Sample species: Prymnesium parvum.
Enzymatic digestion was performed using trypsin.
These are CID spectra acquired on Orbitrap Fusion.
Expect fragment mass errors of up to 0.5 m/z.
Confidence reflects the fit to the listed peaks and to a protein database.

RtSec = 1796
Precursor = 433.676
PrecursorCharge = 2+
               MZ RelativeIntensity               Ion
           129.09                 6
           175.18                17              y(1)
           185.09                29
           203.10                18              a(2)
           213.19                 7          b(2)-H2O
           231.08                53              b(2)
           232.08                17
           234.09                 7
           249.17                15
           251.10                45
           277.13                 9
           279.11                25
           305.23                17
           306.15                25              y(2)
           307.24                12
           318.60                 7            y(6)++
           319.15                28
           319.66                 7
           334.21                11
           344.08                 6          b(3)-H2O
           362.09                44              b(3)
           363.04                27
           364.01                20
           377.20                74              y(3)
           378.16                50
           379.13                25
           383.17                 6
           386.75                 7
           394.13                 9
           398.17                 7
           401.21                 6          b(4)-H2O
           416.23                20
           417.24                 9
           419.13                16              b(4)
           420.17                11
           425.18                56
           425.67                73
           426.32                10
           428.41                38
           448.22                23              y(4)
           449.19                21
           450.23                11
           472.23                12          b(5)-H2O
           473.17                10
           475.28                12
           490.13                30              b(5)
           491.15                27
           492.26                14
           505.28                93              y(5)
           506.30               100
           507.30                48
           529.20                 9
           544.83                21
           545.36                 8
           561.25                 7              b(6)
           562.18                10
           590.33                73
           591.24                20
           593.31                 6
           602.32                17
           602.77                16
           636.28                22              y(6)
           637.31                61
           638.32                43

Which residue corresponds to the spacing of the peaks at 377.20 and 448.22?
It works out to 71.02, which fits alanine (A) (residue mass 71.04).

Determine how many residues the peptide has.
Length: 8 residues.

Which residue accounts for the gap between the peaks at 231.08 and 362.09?
A difference of 131.01 is observed; it matches methionine (M), residue mass 131.04.

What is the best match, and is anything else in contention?
DDMGAAMR
Posterior probability: 99%

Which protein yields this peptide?
V-type proton ATPase subunit D (AB1Y20_008742, A0AB34IR72), residues 57 to 64.

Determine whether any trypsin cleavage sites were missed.
Count: 0.